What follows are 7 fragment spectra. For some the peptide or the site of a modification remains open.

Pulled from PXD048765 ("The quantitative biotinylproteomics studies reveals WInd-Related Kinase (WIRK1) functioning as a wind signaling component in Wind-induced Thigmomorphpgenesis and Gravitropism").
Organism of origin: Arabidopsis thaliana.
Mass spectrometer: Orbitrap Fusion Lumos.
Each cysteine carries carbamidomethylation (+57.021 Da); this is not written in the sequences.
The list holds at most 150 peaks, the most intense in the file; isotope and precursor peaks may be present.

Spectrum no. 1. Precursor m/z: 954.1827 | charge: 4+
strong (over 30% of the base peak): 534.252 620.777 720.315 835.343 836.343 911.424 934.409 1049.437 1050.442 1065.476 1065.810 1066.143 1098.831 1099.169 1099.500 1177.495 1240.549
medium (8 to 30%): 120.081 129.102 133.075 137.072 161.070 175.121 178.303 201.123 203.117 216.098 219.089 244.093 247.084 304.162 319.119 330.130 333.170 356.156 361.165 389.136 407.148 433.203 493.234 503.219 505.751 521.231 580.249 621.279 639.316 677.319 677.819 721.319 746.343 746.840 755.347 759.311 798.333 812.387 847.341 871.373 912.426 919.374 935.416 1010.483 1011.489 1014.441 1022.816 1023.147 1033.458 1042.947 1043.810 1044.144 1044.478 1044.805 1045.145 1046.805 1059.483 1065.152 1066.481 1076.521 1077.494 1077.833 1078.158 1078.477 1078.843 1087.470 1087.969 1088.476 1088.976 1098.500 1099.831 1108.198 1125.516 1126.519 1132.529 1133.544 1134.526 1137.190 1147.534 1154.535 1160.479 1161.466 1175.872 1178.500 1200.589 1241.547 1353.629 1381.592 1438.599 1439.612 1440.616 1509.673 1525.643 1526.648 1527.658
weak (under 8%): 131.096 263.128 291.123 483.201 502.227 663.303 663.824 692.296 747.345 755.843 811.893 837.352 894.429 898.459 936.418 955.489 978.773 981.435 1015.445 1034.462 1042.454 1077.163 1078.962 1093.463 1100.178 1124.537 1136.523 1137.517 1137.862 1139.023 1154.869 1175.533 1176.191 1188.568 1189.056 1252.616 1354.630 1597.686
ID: KTSS(ph)VTNIVDDLSSIFGASASQSGGFQDVDGETEER
Probability: 0.35
Other candidates: KTS(ph)SVTNIVDDLSSIFGASASQSGGFQDVDGETEER (0.30); KT(ph)SSVTNIVDDLSSIFGASASQSGGFQDVDGETEER (0.20); KTSSVT(ph)NIVDDLSSIFGASASQSGGFQDVDGETEER (0.10)
The peaks do not settle the modification site.
Labelled peaks for the first candidate:
120.081 imm F
175.121 y1
201.123 VT internal
216.098 TN internal
244.093 QD internal
304.162 y2
330.130 VDD internal
433.203 y3
505.751 b9 2+
534.252 y4
580.249 y10-H2O 2+
620.777 b11 2+
621.279 b11 2+ iso1
663.303 y5
677.319 b12 2+
677.819 b12 2+ iso1
720.315 y6
721.319 y6 iso1
755.347 b14-H2O 2+
755.843 b14-H2O 2+ iso1
798.333 b7
811.893 b15-H2O 2+
812.387 b15-NH3 2+
835.343 y7
836.343 y7 iso1
837.352 y7 iso2
894.429 b16 2+
911.424 b8
912.426 b8 iso1
934.409 y8
935.416 y8 iso1
936.418 y8 iso2
1010.483 b9
1011.489 b9 iso1
1049.437 y9
1050.442 y9 iso1
1078.477 y21-H2O 2+
1078.962 y21-NH3 2+
1087.470 y21 2+
1087.969 y21 2+ iso1
1088.476 y21 2+ iso2
1088.976 y21 2+ iso3
1125.516 b10
1126.519 b10 iso1
1136.523 b22-NH3 2+
1160.479 y10-NH3
1161.466 y10-NH3 iso1
1177.495 y10
1178.500 y10 iso1
1188.568 b23 2+
1189.056 b23 2+ iso1
1240.549 b11
1241.547 b11 iso1
1353.629 b12
1354.630 b12 iso1
1381.592 y12
1438.599 y13
1439.612 y13 iso1
1440.616 y13 iso2
1509.673 b14-H2O
1525.643 y14
1526.648 y14 iso1
1527.658 y14 iso2

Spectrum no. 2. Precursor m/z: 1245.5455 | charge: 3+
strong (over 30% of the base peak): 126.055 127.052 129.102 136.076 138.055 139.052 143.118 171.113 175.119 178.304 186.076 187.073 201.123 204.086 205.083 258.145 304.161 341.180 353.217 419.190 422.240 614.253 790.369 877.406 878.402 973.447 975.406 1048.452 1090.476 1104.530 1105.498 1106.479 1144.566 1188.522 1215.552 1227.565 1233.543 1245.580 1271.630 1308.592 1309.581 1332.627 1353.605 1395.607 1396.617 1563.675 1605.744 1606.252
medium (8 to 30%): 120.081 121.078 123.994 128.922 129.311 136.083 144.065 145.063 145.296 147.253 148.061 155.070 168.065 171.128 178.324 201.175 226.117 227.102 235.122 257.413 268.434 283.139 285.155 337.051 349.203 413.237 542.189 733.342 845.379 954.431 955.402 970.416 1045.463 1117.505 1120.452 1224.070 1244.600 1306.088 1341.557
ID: unassigned

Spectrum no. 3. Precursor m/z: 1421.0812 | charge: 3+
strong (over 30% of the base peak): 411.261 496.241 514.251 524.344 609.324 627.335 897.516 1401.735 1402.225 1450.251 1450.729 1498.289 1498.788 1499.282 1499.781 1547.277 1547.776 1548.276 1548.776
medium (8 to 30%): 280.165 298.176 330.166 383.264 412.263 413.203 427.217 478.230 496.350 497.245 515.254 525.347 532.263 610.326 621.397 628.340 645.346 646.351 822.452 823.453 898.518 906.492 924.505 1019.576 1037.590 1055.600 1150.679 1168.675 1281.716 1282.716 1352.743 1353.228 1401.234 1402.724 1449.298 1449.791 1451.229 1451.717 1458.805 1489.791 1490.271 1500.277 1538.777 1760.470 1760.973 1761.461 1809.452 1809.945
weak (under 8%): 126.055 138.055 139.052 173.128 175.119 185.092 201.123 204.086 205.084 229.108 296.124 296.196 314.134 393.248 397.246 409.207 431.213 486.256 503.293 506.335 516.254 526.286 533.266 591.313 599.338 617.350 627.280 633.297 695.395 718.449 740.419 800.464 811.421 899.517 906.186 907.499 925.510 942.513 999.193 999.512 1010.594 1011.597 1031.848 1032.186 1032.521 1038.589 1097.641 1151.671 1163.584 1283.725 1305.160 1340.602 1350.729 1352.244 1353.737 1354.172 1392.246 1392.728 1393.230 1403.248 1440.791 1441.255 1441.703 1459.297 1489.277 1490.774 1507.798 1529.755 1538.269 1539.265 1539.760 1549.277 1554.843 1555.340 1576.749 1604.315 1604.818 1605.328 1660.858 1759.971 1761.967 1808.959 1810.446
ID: no reliable match

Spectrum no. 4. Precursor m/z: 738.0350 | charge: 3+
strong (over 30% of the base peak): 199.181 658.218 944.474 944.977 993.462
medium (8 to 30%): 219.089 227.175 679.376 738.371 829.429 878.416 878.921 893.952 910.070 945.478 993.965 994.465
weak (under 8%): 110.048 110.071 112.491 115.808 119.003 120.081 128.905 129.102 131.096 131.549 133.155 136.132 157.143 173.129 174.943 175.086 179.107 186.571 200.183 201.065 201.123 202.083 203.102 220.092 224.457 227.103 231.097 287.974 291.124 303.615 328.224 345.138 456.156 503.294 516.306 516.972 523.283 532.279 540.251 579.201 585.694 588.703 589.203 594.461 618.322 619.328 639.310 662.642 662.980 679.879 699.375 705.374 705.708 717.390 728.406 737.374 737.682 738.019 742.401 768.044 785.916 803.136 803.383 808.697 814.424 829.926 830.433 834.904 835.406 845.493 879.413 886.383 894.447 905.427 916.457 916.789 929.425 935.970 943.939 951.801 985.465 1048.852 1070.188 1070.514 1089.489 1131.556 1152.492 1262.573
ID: LITESSGS(ph)PSKAEKVDNTLR
Probability: 0.95
Other candidates: -
Theoretical neutral mass: 2211.0784 Da
Share of listed intensity explained: 53%
Labelled peaks:
199.181 a2
200.183 a2 iso1
203.102 TE-CO internal
227.175 b2
231.097 TE internal
328.224 b3
503.294 y4
523.283 y9 2+
618.322 y5
619.328 y5 iso1
662.642 y18 3+
662.980 y18 3+ iso1
679.376 y12 2+
679.879 y12 2+ iso1
699.375 y6-H2O
705.374 precursor-H3PO4 3+
705.708 precursor-H3PO4 3+ iso1
717.390 y6
742.401 y14-H3PO4 2+
785.916 y15-H3PO4 2+
829.429 y16-H3PO4 2+
829.926 y16-H3PO4 2+ iso1
830.433 y16-H3PO4 2+ iso2
834.904 y15 2+
835.406 y15 2+ iso1
845.493 y7
878.416 y16 2+
878.921 y16 2+ iso1
879.413 y16 2+ iso2
893.952 y17-H3PO4 2+
894.447 y17-H3PO4 2+ iso1
944.474 y18-H3PO4 2+
944.977 y18-H3PO4 2+ iso1
945.478 y18-H3PO4 2+ iso2
993.462 y18 2+
993.965 y18 2+ iso1
994.465 y18 2+ iso2

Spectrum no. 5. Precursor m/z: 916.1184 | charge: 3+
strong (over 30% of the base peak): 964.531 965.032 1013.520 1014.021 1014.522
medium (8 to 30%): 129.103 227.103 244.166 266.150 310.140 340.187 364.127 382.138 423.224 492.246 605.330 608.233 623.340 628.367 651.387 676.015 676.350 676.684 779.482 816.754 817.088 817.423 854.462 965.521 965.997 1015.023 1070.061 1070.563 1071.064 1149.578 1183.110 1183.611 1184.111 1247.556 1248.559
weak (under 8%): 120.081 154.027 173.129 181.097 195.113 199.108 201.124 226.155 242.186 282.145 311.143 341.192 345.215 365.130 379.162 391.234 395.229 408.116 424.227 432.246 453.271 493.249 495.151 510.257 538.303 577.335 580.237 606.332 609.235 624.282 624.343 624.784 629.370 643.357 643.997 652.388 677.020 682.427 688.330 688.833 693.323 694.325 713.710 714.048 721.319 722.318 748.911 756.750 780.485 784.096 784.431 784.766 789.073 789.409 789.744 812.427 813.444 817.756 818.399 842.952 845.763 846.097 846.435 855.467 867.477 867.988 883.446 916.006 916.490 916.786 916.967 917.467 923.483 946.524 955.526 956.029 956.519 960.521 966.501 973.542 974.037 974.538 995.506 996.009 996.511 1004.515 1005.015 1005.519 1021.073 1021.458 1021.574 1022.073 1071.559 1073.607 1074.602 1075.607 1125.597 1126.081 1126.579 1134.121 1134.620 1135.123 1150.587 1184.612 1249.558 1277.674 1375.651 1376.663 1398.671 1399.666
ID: IST(ph)PELPPPVFIKPES(ph)PEPVSTPK
Probability: 0.85
Other candidates: IS(ph)TPELPPPVFIKPES(ph)PEPVSTPK (0.15)
The peaks do not settle the modification site.
Theoretical neutral mass: 2745.3319 Da
Share of listed intensity explained: 71%
Labelled peaks for the first candidate:
120.081 imm F
129.103 y1-H2O
173.129 a2
181.097 TP-H2O internal
195.113 PP internal
199.108 TP internal
201.124 b2
226.155 y2-H2O
227.103 PE internal
242.186 IK internal
244.166 y2
340.187 PEL internal
341.192 PEL internal iso1
345.215 y3
364.127 b3-H2O
365.130 b3-H2O iso1
382.138 b3
391.234 PPPV internal
408.116 T(ph)PE internal
423.224 PEPV internal
424.227 PEPV internal iso1
432.246 y4
495.151 ST(ph)PE internal
510.257 b5-H3PO4
538.303 PPPVF internal
580.237 a5
608.233 b5
609.235 b5 iso1
623.340 b6-H3PO4
624.282 y11 2+
624.343 b6-H3PO4 iso1
624.784 y11 2+ iso1
628.367 y6
629.370 y6 iso1
651.387 PPPVFI internal
652.388 PPPVFI internal iso1
682.427 PPVFIK internal
688.330 y12 2+
688.833 y12 2+ iso1
693.323 a6
694.325 a6 iso1
721.319 b6
722.318 b6 iso1
789.073 y21 3+
789.409 y21 3+ iso1
789.744 y21 3+ iso2
854.462 y8
855.467 y8 iso1
867.477 y16-H3PO4 2+
867.988 y16-H3PO4 2+ iso1
923.483 y9-H3PO4
964.531 y18-H3PO4 2+
965.032 y18-H3PO4 2+ iso1
965.521 y18-H3PO4 2+ iso2
1004.515 y18-H2O 2+
1005.015 y18-NH3 2+
1005.519 y18-NH3 2+ iso1
1013.520 y18 2+
1014.021 y18 2+ iso1
1014.522 y18 2+ iso2
1015.023 y18 2+ iso3
1021.073 y19-H3PO4 2+
1021.458 y9
1021.574 y19-H3PO4 2+ iso1
1022.073 y19-H3PO4 2+ iso2
1070.061 y19 2+
1070.563 y19 2+ iso1
1071.064 y19 2+ iso2
1071.559 y19 2+ iso3
1134.121 y21-H3PO4 2+
1134.620 y21-H3PO4 2+ iso1
1135.123 y21-H3PO4 2+ iso2
1149.578 y11-H3PO4
1150.587 y11-H3PO4 iso1
1183.110 y21 2+
1183.611 y21 2+ iso1
1184.111 y21 2+ iso2
1184.612 y21 2+ iso3
1247.556 y11
1248.559 y11 iso1
1249.558 y11 iso2
1277.674 y12-H3PO4
1375.651 y12
1376.663 y12 iso1

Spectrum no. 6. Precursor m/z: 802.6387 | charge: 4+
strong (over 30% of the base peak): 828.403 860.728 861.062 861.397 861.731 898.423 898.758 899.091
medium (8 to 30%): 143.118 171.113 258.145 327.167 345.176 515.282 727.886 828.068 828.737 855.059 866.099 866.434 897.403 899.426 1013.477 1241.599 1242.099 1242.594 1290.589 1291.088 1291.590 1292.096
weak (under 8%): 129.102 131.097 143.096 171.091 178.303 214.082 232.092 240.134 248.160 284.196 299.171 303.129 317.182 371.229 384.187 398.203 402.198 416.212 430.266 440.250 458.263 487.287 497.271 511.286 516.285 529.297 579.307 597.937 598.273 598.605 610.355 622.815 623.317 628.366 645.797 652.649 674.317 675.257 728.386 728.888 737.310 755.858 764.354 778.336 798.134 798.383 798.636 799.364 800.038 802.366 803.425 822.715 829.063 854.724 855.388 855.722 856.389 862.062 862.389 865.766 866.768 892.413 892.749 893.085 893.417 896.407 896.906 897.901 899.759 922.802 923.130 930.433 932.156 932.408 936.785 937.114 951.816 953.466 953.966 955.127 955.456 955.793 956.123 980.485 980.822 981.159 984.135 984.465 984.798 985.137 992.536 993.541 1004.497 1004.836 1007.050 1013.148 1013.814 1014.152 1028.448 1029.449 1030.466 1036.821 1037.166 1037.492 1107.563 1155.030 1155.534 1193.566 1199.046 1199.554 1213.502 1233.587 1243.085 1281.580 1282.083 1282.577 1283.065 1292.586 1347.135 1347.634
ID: VASSGILPSSGSGSDRQS(ph)PLHDSTSKQNVTK
Probability: 0.80
Other candidates: VASSGILPSSGSGS(ph)DRQSPLHDSTSKQNVTK (0.05); VASSGILPSSGS(ph)GSDRQSPLHDSTSKQNVTK (0.05)
The peaks do not settle the modification site.
Labelled peaks for the first candidate:
129.102 y1-H2O
143.118 a2
171.113 b2
214.082 SSG-H2O internal
232.092 SSG internal
240.134 b3-H2O
248.160 y2
258.145 b3
284.196 GIL internal
303.129 ASSG internal
317.182 a4
327.167 b4-H2O
345.176 b4
371.229 SGIL internal
384.187 b5-H2O
402.198 b5
487.287 a6
497.271 b6-H2O
515.282 b6
516.285 b6 iso1
610.355 b7-H2O
622.815 y11 2+
623.317 y11 2+ iso1
628.366 b7
674.317 y17 3+
727.886 y13 2+
728.386 y13 2+ iso1
728.888 y13 2+ iso2
798.134 precursor-H2O 4+
798.383 precursor-NH3 4+
798.636 precursor-NH3 4+ iso1
799.364 y22 3+
860.728 y24 3+
861.062 y24 3+ iso1
861.397 y24 3+ iso2
861.731 y24 3+ iso3
898.423 y25 3+
898.758 y25 3+ iso1
899.091 y25 3+ iso2
899.426 y25 3+ iso3
953.466 y16 2+
953.966 y16 2+ iso1
955.127 y27 3+
955.456 y27 3+ iso1
955.793 y27 3+ iso2
956.123 y27 3+ iso3
984.135 y28 3+
984.465 y28 3+ iso1
984.798 y28 3+ iso2
985.137 y28 3+ iso3
992.536 y9
993.541 y9 iso1
1013.148 y29 3+
1013.477 y29 3+ iso1
1013.814 y29 3+ iso2
1014.152 y29 3+ iso3
1036.821 y30 3+
1037.166 y30 3+ iso1
1037.492 y30 3+ iso2
1107.563 y10
1155.030 y21 2+
1155.534 y21 2+ iso1
1241.599 y24-H3PO4 2+
1242.099 y24-H3PO4 2+ iso1
1242.594 y24-H3PO4 2+ iso2
1243.085 y24-H3PO4 2+ iso3
1281.580 y24-H2O 2+
1282.083 y24-NH3 2+
1282.577 y24-NH3 2+ iso1
1283.065 y24-NH3 2+ iso2
1290.589 y24 2+
1291.088 y24 2+ iso1
1291.590 y24 2+ iso2
1292.096 y24 2+ iso3
1347.135 y25 2+
1347.634 y25 2+ iso1

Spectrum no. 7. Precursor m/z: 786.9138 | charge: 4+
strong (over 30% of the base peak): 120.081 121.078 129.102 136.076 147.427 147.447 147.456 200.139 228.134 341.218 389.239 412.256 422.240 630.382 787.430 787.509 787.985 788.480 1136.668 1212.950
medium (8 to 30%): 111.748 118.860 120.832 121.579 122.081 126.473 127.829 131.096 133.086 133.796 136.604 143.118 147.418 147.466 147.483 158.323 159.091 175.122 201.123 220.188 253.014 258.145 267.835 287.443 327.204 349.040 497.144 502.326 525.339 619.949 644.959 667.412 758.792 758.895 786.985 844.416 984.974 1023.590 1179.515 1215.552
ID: not identified